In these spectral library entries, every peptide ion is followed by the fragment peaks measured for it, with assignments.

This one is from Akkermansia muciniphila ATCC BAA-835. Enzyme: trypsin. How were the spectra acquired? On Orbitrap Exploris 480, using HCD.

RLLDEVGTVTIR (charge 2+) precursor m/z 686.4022
<peaks>
- 102.055:19 = Imm-E
- 110.071:19
- 129.102:21
- 131.081:86
- 136.076:11
- 157.108:8 = y1-H2O
- 158.092:5 = y1-NH3
- 159.076:52
- 173.092:6
- 175.119:40 = y1
- 185.092:5
- 185.128:5
- 201.087:7
- 203.103:5
- 213.088:8
- 225.099:6
- 231.098:8
- 250.154:5
- 271.178:7 = y2-NH3
- 288.119:10
- 372.225:5 = y3-NH3
- 481.276:7 = b4-NH3
- 498.303:57 = b4
- 499.300:41
- 533.794:5 = b10-H2O(2+)
- 542.803:7 = b10(2+)
- 574.625:5
- 627.356:10 = b5
- 637.260:5
- 646.388:8 = y6
- 655.867:5
- 662.369:17
- 664.390:24
- 669.365:7
- 677.399:20 = parent-H2O(2+)
- 677.888:100 = parent-NH3(2+)
- 689.720:18
- 690.049:19
- 690.381:14
- 718.737:12
- 718.922:8
- 719.060:17
- 719.407:10
- 733.398:18
- 742.405:17
- 742.743:23
- 743.073:10
- 745.463:13 = y7
- 754.344:5
- 779.421:10
- 779.749:11
- 780.088:5
- 782.953:14
- 785.422:19
- 785.748:15
- 786.079:9
- 811.416:5
- 813.103:7
- 813.436:7
- 813.770:5
- 814.094:5
- 819.105:45
- 819.436:40
- 819.761:26
- 825.427:5
- 842.967:5
- 846.484:13
- 850.112:7
- 850.441:12
- 850.779:5
- 851.487:30
- 856.121:22
- 856.450:31
- 856.771:20
- 862.124:27
- 862.452:44
- 862.780:23
- 874.499:59 = y8
- 884.494:9 = b8
- 886.136:7
- 886.474:6
- 897.473:6
- 907.505:6
- 916.009:50
- 929.500:11
- 965.545:42 = b9-H2O
- 983.567:10 = b9
- 989.526:10 = y9
- 1034.073:15
- 1066.585:5 = b10-H2O
- 1077.597:15
- 1078.086:15
- 1084.595:14 = b10
- 1102.615:10 = y10
- 1111.558:5
- 1113.114:7
- 1169.684:11 = a11
- 1197.678:12 = b11
- 1215.697:16 = y11
- 1312.749:6
</peaks>
Confidence: 0.99

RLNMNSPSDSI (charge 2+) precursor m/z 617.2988
<peaks>
- 102.055:6
- 104.053:4 = Imm-M
- 110.071:17
- 112.087:3 = Imm-R-NH3
- 120.081:5
- 129.102:25
- 130.087:3
- 132.102:24 = y1
- 136.076:6
- 147.114:4
- 157.096:5 = int SP-CO
- 173.128:15
- 175.071:6 = int SD-CO
- 175.119:9
- 185.092:8 = int SP
- 186.090:4
- 201.124:9 = y2-H2O
- 203.066:12 = int SD
- 219.134:32 = y2
- 257.126:3
- 266.124:5
- 270.148:4
- 270.192:4 = b2
- 282.109:10 = int PSD-H2O
- 300.119:21 = int PSD
- 316.149:6 = y3-H2O
- 334.163:3 = y3
- 349.672:8 = b6-H2O(2+)
- 358.678:8 = b6(2+)
- 359.159:3
- 369.140:10
- 384.241:9
- 384.695:15
- 387.151:19 = int SPSD
- 404.232:3
- 433.207:4
- 442.214:3
- 443.249:5
- 454.233:3
- 469.258:4
- 474.190:3
- 487.283:7 = a4
- 490.231:3
- 490.716:5
- 499.228:7 = b9-H2O(2+)
- 499.722:7 = b9-NH3(2+)
- 500.235:13 = y5-H2O
- 515.276:14 = b4
- 516.791:3
- 518.244:28 = y5
- 534.238:4
- 542.749:3 = b10-H2O(2+)
- 543.244:4
- 551.757:3
- 587.279:3
- 599.310:4
- 601.319:5 = a5
- 605.273:5 = y6
- 608.325:3
- 608.815:3
- 612.301:4
- 629.319:40 = b5
- 630.829:4
- 662.377:4
- 671.341:5
- 671.861:4
- 672.352:5
- 686.348:4
- 688.355:41 = a6
- 698.341:19 = b6-H2O
- 699.332:11
- 704.363:3
- 714.432:8
- 716.350:100 = b6
- 718.374:6
- 749.404:3
- 750.404:4
- 776.429:3
- 831.455:6
- 833.458:6
- 852.435:3
- 863.440:3
- 868.977:5
- 872.443:10 = a8
- 882.433:4 = b8-H2O
- 883.411:5 = b8-NH3
- 884.495:3
- 885.494:7
- 900.435:28 = b8
- 902.488:7
- 943.481:5
- 991.524:3
- 995.557:3
- 997.470:4
- 998.441:10 = b9-NH3
- 1015.462:79 = b9
- 1032.591:3
- 1074.517:3
- 1084.483:14 = b10-H2O
- 1102.496:24 = b10
</peaks>
Confidence: 0.99